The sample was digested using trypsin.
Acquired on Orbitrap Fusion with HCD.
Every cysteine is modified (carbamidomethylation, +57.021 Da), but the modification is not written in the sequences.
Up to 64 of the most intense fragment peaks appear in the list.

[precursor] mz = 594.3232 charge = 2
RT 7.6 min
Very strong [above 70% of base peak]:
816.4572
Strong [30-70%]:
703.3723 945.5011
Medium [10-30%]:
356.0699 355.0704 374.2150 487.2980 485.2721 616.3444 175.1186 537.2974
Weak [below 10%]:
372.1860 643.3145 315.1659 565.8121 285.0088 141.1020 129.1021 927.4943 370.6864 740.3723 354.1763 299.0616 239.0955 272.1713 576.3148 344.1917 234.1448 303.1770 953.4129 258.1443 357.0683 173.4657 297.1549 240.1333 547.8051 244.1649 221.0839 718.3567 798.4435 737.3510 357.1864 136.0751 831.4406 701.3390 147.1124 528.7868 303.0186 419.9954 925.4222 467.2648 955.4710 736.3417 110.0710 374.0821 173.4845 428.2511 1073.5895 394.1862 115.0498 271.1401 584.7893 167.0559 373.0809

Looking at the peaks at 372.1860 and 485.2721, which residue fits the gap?
The residue matching the gap of 113.0861 is leucine or isoleucine (L/I), residue mass 113.0841.

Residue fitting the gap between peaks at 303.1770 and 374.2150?
The residue mass of alanine (A) is 71.0371, which matches the gap of 71.0380.

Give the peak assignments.
  175.1186 y1 +R
  303.1770 y2 +Q
  374.2150 y3 +A
  487.2980 y4 +I
  616.3444 y5 +E
  703.3723 y6 +S
  816.4572 y7 +L
  945.5011 y8 +E
  372.1860 b2 +K[GG]E
  485.2721 b3 +L
  701.3390 b5 +SE
  357.1864 y3-NH3
  798.4435 y7-H2O
  927.4943 y8-H2O
  354.1763 b2-H2O
  467.2648 b3-H2O
  344.1917 a2

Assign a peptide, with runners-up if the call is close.
1. K[GG]ELSEIAQR, 0.99

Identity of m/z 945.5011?
What appears at m/z 945.5011 is y8, namely the last 8 residues (ELSEIAQR), charge 1+.

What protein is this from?
Fructose-bisphosphate aldolase B (Aldob, Q91Y97), residues 14 to 22.